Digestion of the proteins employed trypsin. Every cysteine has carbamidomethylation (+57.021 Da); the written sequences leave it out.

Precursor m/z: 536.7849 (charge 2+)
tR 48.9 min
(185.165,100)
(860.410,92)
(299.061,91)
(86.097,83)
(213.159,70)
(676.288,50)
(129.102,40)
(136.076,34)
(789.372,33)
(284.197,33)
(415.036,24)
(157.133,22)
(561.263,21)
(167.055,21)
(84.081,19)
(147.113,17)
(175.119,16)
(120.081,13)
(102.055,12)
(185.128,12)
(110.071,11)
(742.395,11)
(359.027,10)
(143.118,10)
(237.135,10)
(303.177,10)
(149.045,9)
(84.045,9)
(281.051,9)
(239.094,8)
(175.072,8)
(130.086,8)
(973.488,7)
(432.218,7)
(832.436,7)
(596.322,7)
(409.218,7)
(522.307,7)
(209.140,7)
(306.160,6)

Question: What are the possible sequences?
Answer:
- VLAIDEEAGR [firm]

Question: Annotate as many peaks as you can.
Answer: {"84.045": "E-H2O immonium", "86.097": "L/I immonium", "102.055": "E immonium", "157.133": "int(LA-CO)", "175.119": "y1", "185.128": "int(LA)", "185.165": "a2", "213.159": "b2", "284.197": "b3", "303.177": "y3", "432.218": "y4", "561.263": "y5", "676.288": "y6", "789.372": "y7", "860.410": "y8", "973.488": "y9"}

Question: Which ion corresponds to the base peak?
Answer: m/z 185.165, ion a2, the first 2 residues (VL), charge 1+, minus CO.

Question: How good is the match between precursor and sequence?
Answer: A theoretical m/z of 536.7853 puts the error at -0.7 ppm.

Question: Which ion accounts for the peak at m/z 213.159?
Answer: The peak at m/z 213.159 is the ion b2, which here means the first 2 residues (VL), charge 1+.

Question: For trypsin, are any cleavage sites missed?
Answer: No.